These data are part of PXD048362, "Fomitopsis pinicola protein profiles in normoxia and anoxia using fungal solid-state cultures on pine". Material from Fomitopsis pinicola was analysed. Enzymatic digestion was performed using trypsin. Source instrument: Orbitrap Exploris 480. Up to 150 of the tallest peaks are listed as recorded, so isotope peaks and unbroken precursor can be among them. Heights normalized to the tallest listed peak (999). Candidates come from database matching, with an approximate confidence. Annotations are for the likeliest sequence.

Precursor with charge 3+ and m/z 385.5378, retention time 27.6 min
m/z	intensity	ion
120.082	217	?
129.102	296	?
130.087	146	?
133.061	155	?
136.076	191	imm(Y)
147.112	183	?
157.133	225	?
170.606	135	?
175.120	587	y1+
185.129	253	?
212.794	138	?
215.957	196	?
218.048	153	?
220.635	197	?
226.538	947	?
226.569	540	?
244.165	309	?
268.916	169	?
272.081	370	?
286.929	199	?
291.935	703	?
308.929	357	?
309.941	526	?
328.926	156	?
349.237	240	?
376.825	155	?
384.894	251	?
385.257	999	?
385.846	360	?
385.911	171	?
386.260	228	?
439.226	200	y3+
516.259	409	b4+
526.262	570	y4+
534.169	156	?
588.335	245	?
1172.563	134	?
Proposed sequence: IRDMISTYR (98%)
Elemental formula: C49H83N15O15S; Precursor error: +0.2 ppm; Explained intensity: 17%; Bonds covered: 4 of 8; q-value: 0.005; From protein: Gfd2/YDR514C-like C-terminal domain-containing protein (FOMPIDRAFT_1022316, S8EFH4); Location: 241-249; Observed mass: 1153.592 Da